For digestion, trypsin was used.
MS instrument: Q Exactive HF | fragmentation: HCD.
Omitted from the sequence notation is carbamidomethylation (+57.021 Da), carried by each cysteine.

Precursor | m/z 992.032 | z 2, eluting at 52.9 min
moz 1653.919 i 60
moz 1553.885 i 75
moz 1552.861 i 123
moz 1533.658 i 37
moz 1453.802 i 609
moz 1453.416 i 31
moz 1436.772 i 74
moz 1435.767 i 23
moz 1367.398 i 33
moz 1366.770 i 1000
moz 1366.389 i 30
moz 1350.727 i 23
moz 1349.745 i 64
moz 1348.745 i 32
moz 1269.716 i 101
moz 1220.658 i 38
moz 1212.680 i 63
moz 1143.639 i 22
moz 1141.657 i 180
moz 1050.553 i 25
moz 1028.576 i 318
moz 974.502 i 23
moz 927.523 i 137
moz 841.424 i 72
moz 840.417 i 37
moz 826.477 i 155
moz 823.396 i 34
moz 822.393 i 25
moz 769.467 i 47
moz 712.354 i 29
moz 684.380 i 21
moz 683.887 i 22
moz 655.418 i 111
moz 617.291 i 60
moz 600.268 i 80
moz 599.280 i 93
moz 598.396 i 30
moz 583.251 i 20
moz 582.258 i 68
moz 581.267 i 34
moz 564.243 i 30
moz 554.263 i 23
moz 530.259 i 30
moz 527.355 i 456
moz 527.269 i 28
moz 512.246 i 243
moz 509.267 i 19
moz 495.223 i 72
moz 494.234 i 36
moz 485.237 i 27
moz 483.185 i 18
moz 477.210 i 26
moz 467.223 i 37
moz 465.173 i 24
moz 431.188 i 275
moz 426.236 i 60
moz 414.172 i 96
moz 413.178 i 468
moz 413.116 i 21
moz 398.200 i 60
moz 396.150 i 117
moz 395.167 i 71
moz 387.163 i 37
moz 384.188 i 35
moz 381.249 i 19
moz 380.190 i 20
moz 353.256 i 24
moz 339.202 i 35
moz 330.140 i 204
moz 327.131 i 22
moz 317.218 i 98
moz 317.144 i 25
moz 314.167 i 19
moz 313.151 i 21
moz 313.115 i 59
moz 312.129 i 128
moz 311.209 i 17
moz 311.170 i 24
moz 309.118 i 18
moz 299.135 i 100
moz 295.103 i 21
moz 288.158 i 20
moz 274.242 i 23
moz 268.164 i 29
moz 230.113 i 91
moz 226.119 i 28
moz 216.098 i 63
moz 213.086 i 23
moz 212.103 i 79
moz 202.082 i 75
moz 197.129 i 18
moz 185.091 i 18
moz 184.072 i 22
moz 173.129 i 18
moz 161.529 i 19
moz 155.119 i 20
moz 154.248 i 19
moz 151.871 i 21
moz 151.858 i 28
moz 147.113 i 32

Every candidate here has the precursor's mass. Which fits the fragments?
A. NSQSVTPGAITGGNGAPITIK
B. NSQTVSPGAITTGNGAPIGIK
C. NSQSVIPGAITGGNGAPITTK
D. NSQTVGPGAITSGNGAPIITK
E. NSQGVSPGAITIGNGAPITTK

NSQTVSPGAITTGNGAPIGIK, choice B. Matched b and y ions per candidate: 12 for A, 22 for B, 4 for C, 8 for D and 5 for E.

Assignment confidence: confident, 99%
Labelled peaks:
147.11,y1
317.22,y3
527.36,y5
598.40,y6
655.42,y7
769.47,y8
826.48,y9
927.52,y10
1028.58,y11
1141.66,y12
1212.68,y13
1269.72,y14
1366.77,y15
683.89,y15^2
1453.80,y16
1552.86,y17
1653.92,y18
202.08,b2
330.14,b3
431.19,b4
530.26,b5
617.29,b6
1348.75,y15-H2O
1349.75,y15-NH3
1436.77,y16-NH3
184.07,b2-H2O
312.13,b3-H2O
313.12,b3-NH3
413.18,b4-H2O
512.25,b5-H2O
599.28,b6-H2O
600.27,b6-NH3
185.09,int. SP
212.10,int. QT-H2O
216.10,int. SQ
226.12,int. PGA
230.11,int. QT
268.16,int. PIG
288.16,int. TVS
299.14,int. SQT-H2O
313.15,int. SPGA
317.14,int. SQT
339.20,int. PGAI
381.25,int. PIGI